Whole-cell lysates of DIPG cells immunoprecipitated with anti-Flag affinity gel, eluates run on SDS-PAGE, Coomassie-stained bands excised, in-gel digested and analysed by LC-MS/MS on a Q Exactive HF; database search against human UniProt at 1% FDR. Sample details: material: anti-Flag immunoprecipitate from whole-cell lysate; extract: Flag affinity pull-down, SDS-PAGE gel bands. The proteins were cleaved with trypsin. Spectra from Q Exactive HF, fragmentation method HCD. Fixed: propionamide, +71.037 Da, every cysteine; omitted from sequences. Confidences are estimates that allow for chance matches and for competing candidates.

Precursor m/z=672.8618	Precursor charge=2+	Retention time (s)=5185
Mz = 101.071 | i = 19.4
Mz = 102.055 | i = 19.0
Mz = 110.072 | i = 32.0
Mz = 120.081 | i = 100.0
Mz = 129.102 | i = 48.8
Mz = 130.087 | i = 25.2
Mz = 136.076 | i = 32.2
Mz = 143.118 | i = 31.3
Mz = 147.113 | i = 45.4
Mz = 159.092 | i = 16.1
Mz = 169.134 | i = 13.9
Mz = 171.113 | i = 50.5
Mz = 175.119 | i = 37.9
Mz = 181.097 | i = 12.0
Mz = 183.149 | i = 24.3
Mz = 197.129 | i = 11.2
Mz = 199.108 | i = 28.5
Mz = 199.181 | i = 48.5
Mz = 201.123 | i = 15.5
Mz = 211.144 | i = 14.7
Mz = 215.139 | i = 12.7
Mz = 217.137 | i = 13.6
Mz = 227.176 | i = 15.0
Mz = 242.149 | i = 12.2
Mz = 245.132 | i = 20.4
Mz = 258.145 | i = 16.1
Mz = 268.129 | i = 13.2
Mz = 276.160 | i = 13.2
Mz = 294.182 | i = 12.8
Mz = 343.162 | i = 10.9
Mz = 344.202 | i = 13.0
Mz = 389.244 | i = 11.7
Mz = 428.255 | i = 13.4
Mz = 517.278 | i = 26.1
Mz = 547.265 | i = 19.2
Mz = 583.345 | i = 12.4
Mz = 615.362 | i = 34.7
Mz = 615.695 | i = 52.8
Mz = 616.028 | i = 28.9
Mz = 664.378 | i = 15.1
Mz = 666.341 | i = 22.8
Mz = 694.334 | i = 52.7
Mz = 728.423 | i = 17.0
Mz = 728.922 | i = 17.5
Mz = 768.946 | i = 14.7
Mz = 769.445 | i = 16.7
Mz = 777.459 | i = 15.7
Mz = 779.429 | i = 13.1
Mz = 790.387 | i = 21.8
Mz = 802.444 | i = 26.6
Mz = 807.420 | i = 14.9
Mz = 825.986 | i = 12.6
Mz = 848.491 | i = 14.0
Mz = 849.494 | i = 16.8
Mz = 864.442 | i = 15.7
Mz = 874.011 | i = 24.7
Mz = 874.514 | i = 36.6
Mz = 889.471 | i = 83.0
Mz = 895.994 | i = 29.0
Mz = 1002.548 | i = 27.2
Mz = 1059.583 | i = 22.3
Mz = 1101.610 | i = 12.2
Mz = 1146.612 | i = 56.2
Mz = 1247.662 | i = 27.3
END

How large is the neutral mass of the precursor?
Neutral mass = 2 × (m/z − 1.00728) = 1343.709 Da.

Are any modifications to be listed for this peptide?
No.

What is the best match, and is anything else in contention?
PTSGLSGENLITR (0.99)

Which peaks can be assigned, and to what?
889.471: y8; 1146.612: y11; 171.113: a2; 175.119: y1; 199.108: b2; 1247.662: y12; 1002.548: y9; 802.444: y7; 1059.583: y10; 102.055: immonium E; 258.145: a3; 268.129: b3-H2O; 181.097: b2-H2O; 343.162: b4